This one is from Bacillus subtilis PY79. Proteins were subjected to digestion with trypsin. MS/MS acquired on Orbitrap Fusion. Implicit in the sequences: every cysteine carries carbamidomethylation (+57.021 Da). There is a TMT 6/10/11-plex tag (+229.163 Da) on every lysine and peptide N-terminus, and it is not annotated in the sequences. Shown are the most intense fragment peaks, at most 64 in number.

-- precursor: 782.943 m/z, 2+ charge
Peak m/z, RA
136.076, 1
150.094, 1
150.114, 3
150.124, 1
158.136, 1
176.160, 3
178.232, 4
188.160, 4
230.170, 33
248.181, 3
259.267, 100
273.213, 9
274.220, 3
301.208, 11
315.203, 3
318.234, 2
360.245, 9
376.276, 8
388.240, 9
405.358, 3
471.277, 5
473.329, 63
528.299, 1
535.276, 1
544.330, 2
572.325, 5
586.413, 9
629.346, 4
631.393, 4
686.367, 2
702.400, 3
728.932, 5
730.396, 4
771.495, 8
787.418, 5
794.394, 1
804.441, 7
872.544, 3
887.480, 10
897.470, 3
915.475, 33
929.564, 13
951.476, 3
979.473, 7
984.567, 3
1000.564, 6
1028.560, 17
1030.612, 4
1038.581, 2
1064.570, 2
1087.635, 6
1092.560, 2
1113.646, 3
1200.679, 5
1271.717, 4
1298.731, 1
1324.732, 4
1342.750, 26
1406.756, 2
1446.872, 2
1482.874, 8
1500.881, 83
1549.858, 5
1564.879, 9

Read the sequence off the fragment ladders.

The precursor has m/z 782.943 and charge 2+, which gives a neutral mass of 1563.871 Da.

Beginning at water plus a proton (19.018), read the y ions from the C-terminus:
y1 376.276: +357.258 = K(+229.16)
y2 473.329: +97.053 = P
y3 586.413: +113.084 = L/I
y5 771.495: +185.082 = a mass that would fit A + N, or G + Q
y6 872.544: +101.049 = T
y7 929.564: +57.020 = G
y8 1030.612: +101.048 = T
Beyond the last y ion, up to the whole peptide (MH+): 534.27 = an unread stretch

The b-ion series, read from the N-terminus, with a start of 1.007 (one proton):
b1 301.208: +300.201 = A with the terminal +229.16
b2 388.240: +87.032 = S
b3 535.276: +147.036 = M(+15.99)
b ion 794.394: +259.118 = a mass that would fit C(+57.02) + V, or M + Q
b ion 979.473: +185.079 = a mass that would fit A + N, or G + Q
b ion 1092.560: +113.087 = L/I
What is left from the last b ion to MH+ less water: 454.31 = a mass that would fit K(+229.16) + P

What the steps support is ASM(ox)TGT{185.079}LPK; they leave the rest open. L = Leu or Ile.

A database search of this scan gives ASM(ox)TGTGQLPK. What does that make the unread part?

185.079 = GQ (calculated 185.080)
Its calculated mass is 1563.870 Da, and the precursor gives 1563.871.

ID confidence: confident
Assignments: intact tag (230.170) | a1 (273.213) | b1 (301.208) | a2 (360.245) | y1 (376.276) | b2 (388.240) | b3-CH4SO (471.277) | y2 (473.329) | b3 (535.276) | b4-CH4SO (572.325) | y3 (586.413) | b5-CH4SO (629.346) | b6-CH4SO (730.396) | y5 (771.495) | b7-CH4SO (787.418) | b6 (794.394) | y6 (872.544) | b8-CH4SO (915.475) | y7 (929.564) | a8 (951.476) | b8 (979.473) | b9-CH4SO (1028.560) | y8 (1030.612) | b9 (1092.560) | y9-CH4SO (1113.646) | y10-CH4SO (1200.679) | p (1564.879)